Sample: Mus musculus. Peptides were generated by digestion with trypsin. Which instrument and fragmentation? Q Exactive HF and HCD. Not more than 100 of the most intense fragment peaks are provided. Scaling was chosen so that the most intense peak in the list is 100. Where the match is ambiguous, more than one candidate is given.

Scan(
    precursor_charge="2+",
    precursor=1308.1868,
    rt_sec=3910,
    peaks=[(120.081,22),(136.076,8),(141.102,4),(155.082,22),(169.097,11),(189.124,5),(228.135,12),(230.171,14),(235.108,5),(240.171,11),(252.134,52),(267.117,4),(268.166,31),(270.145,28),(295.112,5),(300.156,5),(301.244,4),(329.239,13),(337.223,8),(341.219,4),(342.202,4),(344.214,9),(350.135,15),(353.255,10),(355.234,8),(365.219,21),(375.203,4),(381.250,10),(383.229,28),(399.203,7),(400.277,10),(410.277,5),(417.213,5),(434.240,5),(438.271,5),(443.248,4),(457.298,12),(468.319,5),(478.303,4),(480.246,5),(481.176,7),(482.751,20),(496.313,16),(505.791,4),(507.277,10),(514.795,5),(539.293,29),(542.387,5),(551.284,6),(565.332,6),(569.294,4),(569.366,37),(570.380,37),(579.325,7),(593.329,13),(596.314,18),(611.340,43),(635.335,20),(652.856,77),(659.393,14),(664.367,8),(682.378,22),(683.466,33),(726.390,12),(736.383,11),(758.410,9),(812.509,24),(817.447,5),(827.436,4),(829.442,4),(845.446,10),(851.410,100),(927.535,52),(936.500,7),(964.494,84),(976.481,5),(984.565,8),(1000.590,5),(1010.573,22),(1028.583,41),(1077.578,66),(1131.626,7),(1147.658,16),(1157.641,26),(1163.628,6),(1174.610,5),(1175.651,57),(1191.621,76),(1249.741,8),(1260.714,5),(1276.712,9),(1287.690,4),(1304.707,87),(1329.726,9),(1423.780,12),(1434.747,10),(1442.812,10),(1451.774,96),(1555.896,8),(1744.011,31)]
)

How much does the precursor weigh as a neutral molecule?
2614.359 Da, obtained as 2 × (m/z − 1.00728).

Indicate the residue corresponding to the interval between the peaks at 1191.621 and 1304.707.
The residue matching the gap of 113.086 is leucine or isoleucine (L/I), residue mass 113.084.

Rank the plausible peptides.
(tmt)-NYQTDIINLFPATLIDAYMVA 0.99

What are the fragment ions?
189.124 → y2 +VA
344.214 → b1 +(tmt)-N
507.277 → b2 +Y
635.335 → b3 +Q
736.383 → b4 +T
851.410 → b5 +D
964.494 → b6 +I
1077.578 → b7 +I
1191.621 → b8 +N
1304.707 → b9 +L
1451.774 → b10 +F
1287.690 → b9-NH3
1434.747 → b10-NH3
936.500 → a6
1163.628 → a8
1276.712 → a9
1423.780 → a10
252.134 → internal-PAT-H2O
270.145 → internal-PAT
300.156 → internal-IDA
341.219 → internal-IIN
342.202 → internal-DII
350.135 → internal-DAY
375.203 → internal-NLF
383.229 → internal-PATL
417.213 → internal-FPAT
443.248 → internal-TDII
481.176 → internal-DAYM
496.313 → internal-PATLI
611.340 → internal-PATLID
120.081 → Imm-F
136.076 → Imm-Y
230.171 → intact tag